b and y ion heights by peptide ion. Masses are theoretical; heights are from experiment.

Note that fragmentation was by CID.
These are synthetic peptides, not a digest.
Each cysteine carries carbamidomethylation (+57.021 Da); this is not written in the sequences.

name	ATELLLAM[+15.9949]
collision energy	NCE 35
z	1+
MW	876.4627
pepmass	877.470
m/z (Th),Rel. Int.,assignment
712.424,100,b7
641.387,70,b6
528.303,27,b5
463.258,9,y4
350.174,7,y3
576.343,7,y5
806.433,5,y7
415.219,4,b4
705.385,4,y6

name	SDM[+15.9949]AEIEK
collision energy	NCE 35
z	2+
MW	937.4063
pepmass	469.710
m/z (Th),Rel. Int.,assignment
736.355,100,y6
589.319,74,y5
368.681,65,y6 2+
389.239,40,y3
203.066,28,b2
426.194,26,y7 2+
518.282,26,y4
792.308,26,b7
276.155,23,y2
350.102,21,b3
421.139,21,b4
550.181,19,b5
663.265,16,b6
147.113,12,y1
851.382,5,y7

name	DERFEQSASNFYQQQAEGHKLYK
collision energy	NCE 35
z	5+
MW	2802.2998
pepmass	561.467
m/z (Th),Rel. Int.,assignment
666.994,100,y17 3+
656.284,96,b11 2+
614.304,52,y15 3+
665.349,46,y11 2+
746.881,32,y12 2+
601.320,24,y10 2+
537.291,21,y9 2+
637.983,21,y16 3+
473.261,19,y8 2+
403.177,18,b6 2+
677.289,17,b5
498.256,16,y12 3+
547.279,16,y13 3+
709.680,14,y18 3+
482.212,12,b8 2+
548.246,11,b4
582.749,11,b10 2+
551.355,10,y4
446.693,8,b7 2+
820.415,8,y13 2+
339.148,7,b5 2+
443.902,7,y11 3+
525.728,6,b9 2+
737.815,6,b12 2+
401.178,5,b3
585.293,5,y14 3+
688.414,4,y5
805.348,4,b6
245.077,3,b2
373.221,3,y6 2+
877.436,3,y14 2+
920.952,3,y15 2+
201.093,2,b3 2+
292.164,2,y7 3+
423.260,2,y3
745.436,2,y6
752.694,2,y19 3+
801.845,2,b13 2+
310.176,1,y2
315.843,1,y8 3+
751.658,1,b19 3+
794.356,1,b20 3+
892.380,1,b7
963.417,1,b8

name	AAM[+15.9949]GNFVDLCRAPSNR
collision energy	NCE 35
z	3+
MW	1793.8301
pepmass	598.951
m/z (Th),Rel. Int.,assignment
753.845,100,b14 2+
826.885,49,y14 2+
487.253,24,y8 2+
667.835,21,y11 2+
724.857,16,y12 2+
544.284,15,y5
594.301,10,y10 2+
290.117,4,b3
473.247,4,y4
430.711,3,y7 2+
626.284,3,b11 2+
661.803,3,b12 2+
461.181,2,b5
707.318,2,b7
347.138,1,b4
350.696,1,y6 2+
822.345,1,b8

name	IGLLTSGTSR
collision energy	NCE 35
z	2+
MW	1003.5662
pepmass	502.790
m/z (Th),Rel. Int.,assignment
608.300,100,y6
721.384,41,y7
284.197,34,b3
420.220,24,y4
397.281,20,b4
891.489,10,y9
417.738,9,y8 2+
834.468,8,y8
507.252,5,y5
585.361,5,b6
171.113,4,b2
363.199,4,y3
175.119,2,y1
262.151,2,y2
446.248,2,y9 2+
642.382,1,b7

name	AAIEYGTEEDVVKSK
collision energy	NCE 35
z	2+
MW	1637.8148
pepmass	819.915
m/z (Th),Rel. Int.,assignment
1091.558,100,y10
1254.621,65,y11
748.878,46,y13 2+
692.336,28,y12 2+
627.814,25,y11 2+
1034.536,25,y9
804.446,21,y7
1383.664,21,y12
933.489,20,y8
560.377,19,y5
675.404,14,y6
461.308,12,y4
362.240,11,y3
1079.453,11,b10
1277.590,11,b12
1178.521,10,b11
385.208,9,b4
548.271,7,b5
784.396,7,y14 2+
964.426,5,b9
1492.717,5,b14
605.293,4,b6
706.341,4,b7
256.166,3,b3
546.283,3,y10 2+
746.862,3,b14 2+
835.383,3,b8
234.145,2,y2
1405.685,2,b13
1496.748,2,y13

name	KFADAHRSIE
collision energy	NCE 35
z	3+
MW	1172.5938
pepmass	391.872
m/z (Th),Rel. Int.,assignment
356.690,100,y6 2+
523.257,74,y9 2+
462.235,24,b4
449.723,19,y8 2+
504.278,8,y4
513.778,7,b9 2+
148.060,5,y1
348.177,3,y3
414.204,3,y7 2+
231.621,2,b4 2+
335.669,2,b6 2+
457.236,2,b8 2+
641.337,2,y5

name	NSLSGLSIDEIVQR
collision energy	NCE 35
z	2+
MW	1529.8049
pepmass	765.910
m/z (Th),Rel. Int.,assignment
959.516,100,y8
1129.621,48,y10
1216.653,44,y11
872.484,33,y7
759.400,31,y6
402.246,28,y3
665.372,25,y12 2+
644.373,17,y5
572.304,15,b6
515.330,14,y4
1072.600,14,y9
659.336,12,b7
1228.642,11,b12
1016.490,10,b10
303.178,9,y2
315.166,9,b3
887.447,9,b9
1356.701,9,b13
708.888,5,y13 2+
608.830,4,y11 2+
1329.737,4,y12
536.803,3,y9 2+
459.220,2,b5

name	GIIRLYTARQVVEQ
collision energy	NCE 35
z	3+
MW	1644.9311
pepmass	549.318
m/z (Th),Rel. Int.,assignment
750.438,100,b13 2+
685.917,96,b12 2+
636.383,40,b11 2+
375.187,13,y3
276.119,12,y2
522.819,5,b9 2+
586.849,4,b10 2+
738.420,4,y12 2+
358.726,3,b6 2+
474.256,3,y4
681.878,3,y11 2+
716.445,3,b6
758.416,3,y6
277.195,1,b5 2+
829.453,1,y7

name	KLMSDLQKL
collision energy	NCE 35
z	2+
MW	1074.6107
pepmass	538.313
m/z (Th),Rel. Int.,assignment
816.428,100,b7
834.439,62,y7
947.523,55,y8
575.286,37,b5
501.340,34,y4
472.765,28,b8 2+
260.197,25,y2
688.370,22,b6
703.398,22,y6
944.523,13,b8
242.186,12,b2
373.227,12,b3
616.366,7,y5
460.259,5,b4
388.255,4,y3
408.718,4,b7 2+
288.147,3,b5 2+
251.173,1,y4 2+
344.689,1,b6 2+
474.265,1,y8 2+

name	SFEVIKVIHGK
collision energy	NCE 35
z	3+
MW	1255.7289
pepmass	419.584
m/z (Th),Rel. Int.,assignment
511.821,100,y9 2+
235.108,14,b2
447.300,11,y8 2+
585.356,8,y10 2+
341.193,6,y3
397.766,5,y7 2+
364.150,4,b3
553.346,4,y5
454.277,3,y4
576.303,3,b5
204.134,2,y2
277.176,2,y5 2+
402.237,2,b7 2+
463.219,2,b4
527.308,2,b9 2+
555.819,1,b10 2+
681.441,1,y6

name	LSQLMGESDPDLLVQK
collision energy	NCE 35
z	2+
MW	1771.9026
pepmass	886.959
m/z (Th),Rel. Int.,assignment
1200.611,100,y11
812.488,60,y7
1014.547,58,y9
1331.651,32,y12
961.430,30,b9
927.515,28,y8
1399.677,23,b13
1498.746,23,b14
573.307,20,b5
759.371,19,b7
1143.589,17,y10
487.324,15,y4
1286.593,15,b12
442.266,14,b4
374.240,13,y3
846.403,13,b8
1444.735,11,y13
600.408,8,y5
1173.509,8,b11
1626.804,8,b15
329.182,6,b3
630.328,5,b6
786.901,5,y14 2+
830.417,5,y15 2+
275.171,4,y2
722.871,3,y13 2+
666.329,2,y12 2+
715.435,2,y6
572.298,1,y10 2+
600.809,1,y11 2+